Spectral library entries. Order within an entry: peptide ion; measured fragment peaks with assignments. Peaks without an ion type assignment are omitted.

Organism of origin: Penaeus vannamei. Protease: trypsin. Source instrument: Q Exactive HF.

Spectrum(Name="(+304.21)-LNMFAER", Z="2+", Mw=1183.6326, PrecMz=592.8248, mz_values=[104.053, 112.087, 158.093, 175.119, 286.150, 358.173, 375.198, 390.299, 418.293, 522.269, 532.338, 584.306, 653.310, 663.384, 750.328, 767.350, 810.450], intensity_values=[19, 11, 14, 100, 11, 9, 9, 10, 67, 13, 23, 11, 12, 21, 9, 41, 15], annotation=["imm M", "imm R-17", "y1-17", "y1", "y2-18", "y3-17", "y3", "a1", "b1", "y4", "b2", "precursor-17^2+", "y5", "b3", "y6-17", "y6", "b4"])
Confidence in the match: confident, 98%

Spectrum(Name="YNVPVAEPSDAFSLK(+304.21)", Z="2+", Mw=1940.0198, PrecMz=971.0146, mz_values=[136.076, 250.121, 261.087, 268.165, 278.113, 300.118, 371.158, 377.182, 397.207, 451.315, 474.233, 564.400, 584.829, 651.432, 782.926, 798.503, 869.540, 1071.600, 1168.649, 1297.700, 1368.721, 1564.853], intensity_values=[43, 6, 13, 38, 100, 7, 5, 13, 45, 57, 5, 15, 10, 22, 7, 12, 16, 5, 68, 7, 12, 7], annotation=["imm Y", "a2", "b2-17", "internal PVA", "b2", "internal PSD", "internal PSDA", "b3", "internal PVAE", "y1", "b4", "y2", "y8^2+", "y3", "y12^2+", "y4", "y5", "y7", "y8", "y9", "y10", "y12"])
Confidence in the match: confident, 99%